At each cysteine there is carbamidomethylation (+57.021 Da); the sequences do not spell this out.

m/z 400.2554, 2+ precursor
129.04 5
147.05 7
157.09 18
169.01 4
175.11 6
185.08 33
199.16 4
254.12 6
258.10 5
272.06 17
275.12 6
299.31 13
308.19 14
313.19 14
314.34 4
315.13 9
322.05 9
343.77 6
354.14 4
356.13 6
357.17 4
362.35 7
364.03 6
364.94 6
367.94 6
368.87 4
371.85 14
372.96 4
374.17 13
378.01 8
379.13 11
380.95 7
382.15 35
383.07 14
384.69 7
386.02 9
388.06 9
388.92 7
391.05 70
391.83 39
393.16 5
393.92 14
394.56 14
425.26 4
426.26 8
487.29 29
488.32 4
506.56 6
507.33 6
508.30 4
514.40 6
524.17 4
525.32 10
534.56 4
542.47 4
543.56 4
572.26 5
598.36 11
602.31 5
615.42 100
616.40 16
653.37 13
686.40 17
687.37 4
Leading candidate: LAQLVQK
Confidence: highly likely
Close rivals: IALKVQQ [less likely]
Mods: none | Precursor error: -0.1 ppm | Share of listed intensity explained: 52% | Backbone bonds with an ion: 6 of 6 | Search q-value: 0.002 | Measured neutral mass: 798.496 Da | Residues the ladder does not order: none
Fragment assignments for the leading candidate:
y1-H2O+: 129.04
y1+: 147.05
a2+: 157.09
b2+: 185.08
y2-NH3+: 258.10
y2+: 275.12
y5++: 308.19
b3+: 313.19
y3+: 374.17
p-H2O++: 391.05
b4+: 426.26
y4+: 487.29
y4+ iso1: 488.32
b5+: 525.32
y5-NH3+: 598.36
y5+: 615.42
y5+ iso1: 616.40
b6+: 653.37
y6+: 686.40
y6+ iso1: 687.37

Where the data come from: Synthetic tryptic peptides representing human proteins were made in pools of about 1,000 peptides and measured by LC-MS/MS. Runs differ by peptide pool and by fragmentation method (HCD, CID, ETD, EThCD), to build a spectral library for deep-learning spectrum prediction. Setup: Orbitrap Fusion ETD, CID. Fragments were measured at unit resolution, so match them within 0.5 m/z. Origin: chemical peptide synthesis.